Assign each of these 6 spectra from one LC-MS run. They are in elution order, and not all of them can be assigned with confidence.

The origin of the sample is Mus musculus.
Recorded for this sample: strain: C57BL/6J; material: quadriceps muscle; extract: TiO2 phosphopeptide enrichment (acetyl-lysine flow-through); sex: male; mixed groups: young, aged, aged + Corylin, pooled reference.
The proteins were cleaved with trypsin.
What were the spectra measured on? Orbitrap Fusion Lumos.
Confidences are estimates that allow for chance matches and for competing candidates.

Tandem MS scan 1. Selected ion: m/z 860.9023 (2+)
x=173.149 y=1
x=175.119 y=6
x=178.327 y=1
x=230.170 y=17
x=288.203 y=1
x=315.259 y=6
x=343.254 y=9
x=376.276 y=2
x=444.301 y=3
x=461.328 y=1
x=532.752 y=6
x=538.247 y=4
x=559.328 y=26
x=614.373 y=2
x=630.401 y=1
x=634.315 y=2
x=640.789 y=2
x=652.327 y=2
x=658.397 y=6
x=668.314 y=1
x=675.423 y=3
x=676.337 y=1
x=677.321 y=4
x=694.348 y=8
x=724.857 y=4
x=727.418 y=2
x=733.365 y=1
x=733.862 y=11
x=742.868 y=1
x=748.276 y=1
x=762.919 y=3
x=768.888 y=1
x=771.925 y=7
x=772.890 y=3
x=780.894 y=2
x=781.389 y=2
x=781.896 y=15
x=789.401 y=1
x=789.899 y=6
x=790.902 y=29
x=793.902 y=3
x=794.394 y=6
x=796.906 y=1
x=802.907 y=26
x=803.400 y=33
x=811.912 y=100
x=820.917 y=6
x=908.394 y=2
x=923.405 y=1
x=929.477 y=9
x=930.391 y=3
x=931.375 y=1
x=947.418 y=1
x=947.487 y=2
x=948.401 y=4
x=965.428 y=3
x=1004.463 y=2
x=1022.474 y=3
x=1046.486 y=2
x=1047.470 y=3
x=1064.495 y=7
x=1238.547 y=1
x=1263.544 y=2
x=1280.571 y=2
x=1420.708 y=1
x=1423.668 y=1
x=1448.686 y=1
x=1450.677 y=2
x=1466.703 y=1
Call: (tmt)-ITDVS(ph)SDRC(mmts)TIR
Confidence: 0.65
Lower-ranked matches: (tmt)-ITDVSS(ph)DRC(mmts)TIR (prob. 0.30)
Explained peaks (first sequence): 175.12 -> y1+ | 230.17 -> intact tag | 288.20 -> y2+ | 315.26 -> a1+ | 343.25 -> b1+ | 444.30 -> b2+ | 532.75 -> y9-H3PO4++ | 538.25 -> y4+ | 559.33 -> b3+ | 630.40 -> a4+ | 640.79 -> y11-H3PO4++ | 658.40 -> b4+ | 668.31 -> b10-H3PO4++ | 676.34 -> y5-H2O+ | 677.32 -> y5-NH3+ | 694.35 -> y5+ | 724.86 -> b11-H3PO4++ | 727.42 -> b5-H3PO4+ | 811.91 -> p-H3PO4++ | 929.48 -> b7-H3PO4+ | 965.43 -> y8-H3PO4+ | 1064.50 -> y9-H3PO4+ | 1280.57 -> y11-H3PO4+

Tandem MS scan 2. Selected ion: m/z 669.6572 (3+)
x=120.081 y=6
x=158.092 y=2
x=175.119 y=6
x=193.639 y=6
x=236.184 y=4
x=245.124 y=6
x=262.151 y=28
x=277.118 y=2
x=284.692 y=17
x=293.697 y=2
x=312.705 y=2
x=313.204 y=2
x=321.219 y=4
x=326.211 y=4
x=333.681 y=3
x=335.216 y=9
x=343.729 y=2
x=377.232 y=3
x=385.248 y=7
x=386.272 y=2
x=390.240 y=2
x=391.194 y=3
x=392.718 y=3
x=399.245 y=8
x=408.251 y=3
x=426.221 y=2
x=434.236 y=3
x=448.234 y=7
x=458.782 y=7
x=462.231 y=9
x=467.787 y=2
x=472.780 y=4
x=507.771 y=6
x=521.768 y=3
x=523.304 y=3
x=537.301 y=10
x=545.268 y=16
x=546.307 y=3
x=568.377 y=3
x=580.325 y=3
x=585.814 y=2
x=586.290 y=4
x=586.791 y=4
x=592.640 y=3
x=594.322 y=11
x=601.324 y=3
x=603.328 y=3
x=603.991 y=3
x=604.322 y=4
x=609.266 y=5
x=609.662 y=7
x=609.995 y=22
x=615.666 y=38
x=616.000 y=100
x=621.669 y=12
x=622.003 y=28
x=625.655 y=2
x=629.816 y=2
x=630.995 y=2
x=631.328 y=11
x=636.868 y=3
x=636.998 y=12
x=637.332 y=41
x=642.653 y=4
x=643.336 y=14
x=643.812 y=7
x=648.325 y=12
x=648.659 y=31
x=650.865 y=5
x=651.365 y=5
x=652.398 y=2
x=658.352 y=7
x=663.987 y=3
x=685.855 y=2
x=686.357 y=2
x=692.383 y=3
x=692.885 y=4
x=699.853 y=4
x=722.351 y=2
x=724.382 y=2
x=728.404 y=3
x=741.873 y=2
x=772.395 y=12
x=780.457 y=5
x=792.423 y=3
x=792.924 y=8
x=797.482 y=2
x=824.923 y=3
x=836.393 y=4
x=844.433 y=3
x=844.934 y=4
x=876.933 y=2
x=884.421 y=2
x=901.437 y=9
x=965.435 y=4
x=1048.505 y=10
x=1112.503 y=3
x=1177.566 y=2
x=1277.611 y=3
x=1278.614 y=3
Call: (tmt)-RLS(ph)TQFENLM(ox)AESR
Confidence: 0.98
Lower-ranked matches: none close
Explained peaks: 120.08 -> imm(F) | 158.09 -> y1-NH3+ | 175.12 -> y1+ | 193.64 -> b1++ | 245.12 -> y2-NH3+ | 262.15 -> y2+ | 284.69 -> b3-H3PO4++ | 333.68 -> b3++ | 335.22 -> b4-H3PO4++ | 386.27 -> b1+ | 391.19 -> y3+ | 399.25 -> b5-H3PO4++ | 448.23 -> b5++ | 462.23 -> y4+ | 472.78 -> b6-H3PO4++ | 521.77 -> b6++ | 537.30 -> b7-H3PO4++ | 545.27 -> y5-CH4SO+ | 568.38 -> b3-H3PO4+ | 586.29 -> b7++ | 586.79 -> b7++ isotope | 594.32 -> b8-H3PO4++ | 609.27 -> y5+ | 637.00 -> p-H3PO4+++ | 648.33 -> p-CH4SO+++ | 650.87 -> b9-H3PO4++ | 651.37 -> b9-H3PO4++ isotope | 658.35 -> y6-CH4SO+ | 663.99 -> p-NH3+++ | 699.85 -> b9++ | 722.35 -> y6+ | 724.38 -> b10-H3PO4++ | 772.40 -> y7-CH4SO+ | 797.48 -> b5-H3PO4+ | 836.39 -> y7+ | 901.44 -> y8-CH4SO+ | 965.44 -> y8+ | 1048.51 -> y9-CH4SO+ | 1112.50 -> y9+ | 1277.61 -> y11-CH4SO+ | 1278.61 -> y11-CH4SO+ isotope

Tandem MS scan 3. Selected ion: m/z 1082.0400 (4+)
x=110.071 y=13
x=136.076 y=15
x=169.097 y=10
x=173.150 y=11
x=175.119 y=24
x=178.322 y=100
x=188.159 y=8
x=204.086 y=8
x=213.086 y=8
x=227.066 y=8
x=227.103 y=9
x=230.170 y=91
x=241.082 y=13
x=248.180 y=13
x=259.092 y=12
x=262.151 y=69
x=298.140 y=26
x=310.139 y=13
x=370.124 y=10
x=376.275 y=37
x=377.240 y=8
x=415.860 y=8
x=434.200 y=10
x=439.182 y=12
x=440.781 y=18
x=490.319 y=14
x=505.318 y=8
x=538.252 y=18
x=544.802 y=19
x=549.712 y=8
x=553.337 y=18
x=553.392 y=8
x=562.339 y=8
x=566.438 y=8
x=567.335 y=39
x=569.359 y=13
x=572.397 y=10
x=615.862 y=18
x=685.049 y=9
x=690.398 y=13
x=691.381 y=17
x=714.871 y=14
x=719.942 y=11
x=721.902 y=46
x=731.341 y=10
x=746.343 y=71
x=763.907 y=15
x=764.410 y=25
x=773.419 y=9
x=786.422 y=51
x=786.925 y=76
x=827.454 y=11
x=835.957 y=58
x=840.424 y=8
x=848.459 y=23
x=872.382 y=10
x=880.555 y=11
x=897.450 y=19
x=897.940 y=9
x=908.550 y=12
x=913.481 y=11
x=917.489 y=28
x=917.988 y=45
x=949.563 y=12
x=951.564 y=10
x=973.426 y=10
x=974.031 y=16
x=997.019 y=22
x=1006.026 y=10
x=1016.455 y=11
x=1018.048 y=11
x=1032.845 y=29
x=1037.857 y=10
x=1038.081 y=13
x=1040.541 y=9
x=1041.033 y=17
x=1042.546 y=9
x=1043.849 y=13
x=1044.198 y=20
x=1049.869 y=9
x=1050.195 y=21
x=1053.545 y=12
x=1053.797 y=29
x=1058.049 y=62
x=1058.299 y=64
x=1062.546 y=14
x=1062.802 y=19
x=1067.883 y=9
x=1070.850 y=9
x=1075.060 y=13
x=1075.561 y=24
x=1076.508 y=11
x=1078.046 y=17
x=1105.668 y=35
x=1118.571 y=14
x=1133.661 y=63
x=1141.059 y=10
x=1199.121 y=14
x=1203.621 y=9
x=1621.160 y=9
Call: (tmt)-GPARPSLPGAPPDEVYLSDSPAEPAPVK(tmt)TGS(ph)PSQGDSR
Confidence: 0.85
Lower-ranked matches: none close
Explained peaks: 136.08 -> imm(Y) | 175.12 -> y1+ | 230.17 -> intact tag | 262.15 -> y2+ | 298.14 -> PAE internal | 310.14 -> PPD internal | 434.20 -> y4+ | 439.18 -> PPDE internal | 538.25 -> PPDEV internal | 567.34 -> b10++ | 615.86 -> b11++ | 721.90 -> b13++ | 746.34 -> y7+ | 763.91 -> y13-H3PO4++ | 764.41 -> y13-H3PO4++ isotope | 786.42 -> b14++ | 786.93 -> b14++ isotope | 835.96 -> b15++ | 872.38 -> y9-H3PO4+ | 880.56 -> a7+ | 908.55 -> b7+ | 917.49 -> b16++ | 917.99 -> b16++ isotope | 973.43 -> y10-H3PO4+ | 974.03 -> b17++ | 1075.06 -> b19++ | 1075.56 -> b19++ isotope | 1105.67 -> a10+ | 1118.57 -> b20++ | 1133.66 -> b10+ | 1141.06 -> y21-H3PO4++

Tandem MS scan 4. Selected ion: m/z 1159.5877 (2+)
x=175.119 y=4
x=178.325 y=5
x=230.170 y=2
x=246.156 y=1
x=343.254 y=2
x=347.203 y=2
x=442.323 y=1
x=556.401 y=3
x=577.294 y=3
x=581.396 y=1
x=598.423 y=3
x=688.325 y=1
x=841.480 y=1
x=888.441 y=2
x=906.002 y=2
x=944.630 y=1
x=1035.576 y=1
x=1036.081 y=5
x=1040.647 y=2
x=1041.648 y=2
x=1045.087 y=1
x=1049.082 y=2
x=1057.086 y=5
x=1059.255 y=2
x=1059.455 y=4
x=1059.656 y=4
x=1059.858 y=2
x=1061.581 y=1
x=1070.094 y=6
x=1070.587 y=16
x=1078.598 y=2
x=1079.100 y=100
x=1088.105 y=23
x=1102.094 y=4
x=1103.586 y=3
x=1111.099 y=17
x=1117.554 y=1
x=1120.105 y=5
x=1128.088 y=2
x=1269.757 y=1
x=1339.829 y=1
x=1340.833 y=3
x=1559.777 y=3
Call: (tmt)-LVRPLYS(ph)VEVM(ox)ETETAR
Confidence: 0.80
Lower-ranked matches: (tmt)-LVRPLY(ph)SVEVM(ox)ETETAR (prob. 0.10)
Explained peaks (first sequence): 175.12 -> y1+ | 230.17 -> intact tag | 246.16 -> y2+ | 343.25 -> b1+ | 347.20 -> y3+ | 442.32 -> b2+ | 577.29 -> y5+ | 581.40 -> b3-NH3+ | 598.42 -> b3+ | 688.33 -> y6-H2O+ | 888.44 -> y8-CH4SO+ | 1040.65 -> b7-H3PO4+ | 1041.65 -> b7-H3PO4+ isotope

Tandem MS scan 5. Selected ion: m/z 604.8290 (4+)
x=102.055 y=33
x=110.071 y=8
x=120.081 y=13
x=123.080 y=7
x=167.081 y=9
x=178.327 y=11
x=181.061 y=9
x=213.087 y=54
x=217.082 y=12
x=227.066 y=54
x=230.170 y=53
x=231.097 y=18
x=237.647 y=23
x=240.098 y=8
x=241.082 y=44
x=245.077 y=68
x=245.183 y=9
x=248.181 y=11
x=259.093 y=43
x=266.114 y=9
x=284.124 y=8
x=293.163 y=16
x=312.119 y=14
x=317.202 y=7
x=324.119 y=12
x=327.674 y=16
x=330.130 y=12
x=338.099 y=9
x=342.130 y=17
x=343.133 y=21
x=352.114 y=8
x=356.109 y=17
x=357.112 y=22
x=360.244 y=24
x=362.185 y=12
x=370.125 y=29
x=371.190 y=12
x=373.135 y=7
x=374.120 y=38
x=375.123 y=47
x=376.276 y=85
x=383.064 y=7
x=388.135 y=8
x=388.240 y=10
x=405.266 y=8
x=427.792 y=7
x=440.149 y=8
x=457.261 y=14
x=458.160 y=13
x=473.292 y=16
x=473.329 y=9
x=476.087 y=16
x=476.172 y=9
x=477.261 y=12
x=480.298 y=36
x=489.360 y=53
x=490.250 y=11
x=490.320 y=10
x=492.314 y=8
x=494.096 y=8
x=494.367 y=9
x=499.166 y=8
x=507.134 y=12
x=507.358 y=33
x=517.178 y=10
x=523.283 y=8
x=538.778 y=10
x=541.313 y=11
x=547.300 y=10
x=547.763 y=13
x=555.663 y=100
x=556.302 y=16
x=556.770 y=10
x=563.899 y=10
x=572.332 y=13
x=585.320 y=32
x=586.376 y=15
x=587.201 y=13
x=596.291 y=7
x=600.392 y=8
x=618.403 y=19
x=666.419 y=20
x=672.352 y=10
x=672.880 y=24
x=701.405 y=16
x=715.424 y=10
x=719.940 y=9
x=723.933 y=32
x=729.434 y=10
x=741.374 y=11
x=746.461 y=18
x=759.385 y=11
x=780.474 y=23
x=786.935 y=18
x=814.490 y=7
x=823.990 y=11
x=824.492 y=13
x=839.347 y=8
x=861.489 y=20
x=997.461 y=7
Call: (tmt)-SAS(ph)QSSLDK(tmt)LDQELK(tmt)
Confidence: 0.98
Lower-ranked matches: none close
Explained peaks: 102.06 -> imm(E) | 230.17 -> intact tag | 245.18 -> y2++ | 317.20 -> b1+ | 360.24 -> a2+ | 371.19 -> QEL internal | 373.14 -> DQE internal | 376.28 -> y1+ | 388.24 -> b2+ | 457.26 -> b3-H3PO4+ | 489.36 -> y2+ | 585.32 -> b4-H3PO4+ | 586.38 -> LDK(tmt) internal | 600.39 -> y3-H2O+ | 618.40 -> y3+ | 666.42 -> y7++ | 672.35 -> b5-H3PO4+ | 672.88 -> b9-H3PO4++ | 701.41 -> DK(tmt)LD internal | 715.42 -> y8-NH3++ | 723.93 -> y8++ | 729.43 -> y4-NH3+ | 746.46 -> y4+ | 759.39 -> b6-H3PO4+ | 780.47 -> y9++ | 786.94 -> b11-H3PO4++ | 823.99 -> y10++ | 824.49 -> y10++ isotope | 839.35 -> b6-H2O+ | 861.49 -> y5+

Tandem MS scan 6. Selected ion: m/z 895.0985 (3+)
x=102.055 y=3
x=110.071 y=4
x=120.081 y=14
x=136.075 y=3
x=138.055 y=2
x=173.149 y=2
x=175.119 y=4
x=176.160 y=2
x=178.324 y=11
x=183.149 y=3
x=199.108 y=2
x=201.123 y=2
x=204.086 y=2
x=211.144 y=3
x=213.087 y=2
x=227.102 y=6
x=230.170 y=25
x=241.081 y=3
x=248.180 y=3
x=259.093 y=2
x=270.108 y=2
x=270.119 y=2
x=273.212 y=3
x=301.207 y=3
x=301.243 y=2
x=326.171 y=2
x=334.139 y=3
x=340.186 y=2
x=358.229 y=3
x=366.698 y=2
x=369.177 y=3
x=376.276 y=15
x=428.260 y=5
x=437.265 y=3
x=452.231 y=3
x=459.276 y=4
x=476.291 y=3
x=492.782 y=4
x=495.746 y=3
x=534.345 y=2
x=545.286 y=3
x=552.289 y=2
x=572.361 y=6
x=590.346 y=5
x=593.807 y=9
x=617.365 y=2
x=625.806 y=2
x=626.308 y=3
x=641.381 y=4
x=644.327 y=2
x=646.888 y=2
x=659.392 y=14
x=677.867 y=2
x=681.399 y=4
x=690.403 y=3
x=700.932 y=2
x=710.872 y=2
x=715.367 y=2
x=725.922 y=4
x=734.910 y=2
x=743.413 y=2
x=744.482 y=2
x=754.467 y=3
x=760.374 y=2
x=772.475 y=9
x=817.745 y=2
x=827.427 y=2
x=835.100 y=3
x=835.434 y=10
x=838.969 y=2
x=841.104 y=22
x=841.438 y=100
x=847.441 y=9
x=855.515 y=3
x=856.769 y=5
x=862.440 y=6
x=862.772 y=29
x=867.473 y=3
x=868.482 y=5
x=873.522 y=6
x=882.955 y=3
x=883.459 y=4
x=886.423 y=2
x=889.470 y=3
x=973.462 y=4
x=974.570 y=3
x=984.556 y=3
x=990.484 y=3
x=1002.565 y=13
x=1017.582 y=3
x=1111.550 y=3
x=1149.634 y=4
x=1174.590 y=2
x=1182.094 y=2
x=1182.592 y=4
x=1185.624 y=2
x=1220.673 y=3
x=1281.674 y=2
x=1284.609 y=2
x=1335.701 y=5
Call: (tmt)-AGTLSITEFADM(ox)LSGNAGGFRS(ph)R
Confidence: 0.90
Lower-ranked matches: (tmt)-AGTLSITEFADM(ox)LS(ph)GNAGGFRSR (prob. 0.05)
Explained peaks (first sequence): 102.06 -> imm(E) | 120.08 -> imm(F) | 175.12 -> y1+ | 230.17 -> intact tag | 273.21 -> a1+ | 301.21 -> b1+ | 334.14 -> FAD internal | 358.23 -> b2+ | 366.70 -> y7-H3PO4++ | 452.23 -> y9-H3PO4++ | 459.28 -> b3+ | 495.75 -> y10-H3PO4++ | 552.29 -> y11-H3PO4++ | 572.36 -> b4+ | 625.81 -> y12-H3PO4++ | 626.31 -> y12-H3PO4++ isotope | 641.38 -> b5-H2O+ | 659.39 -> b5+ | 744.48 -> a6+ | 754.47 -> b6-H2O+ | 772.48 -> b6+ | 855.52 -> b7-H2O+ | 862.44 -> p-H3PO4+++ | 873.52 -> b7+ | 974.57 -> a8+ | 984.56 -> b8-H2O+ | 990.48 -> y10-H3PO4+ | 1002.57 -> b8+ | 1149.63 -> b9+ | 1220.67 -> b10+ | 1335.70 -> b11+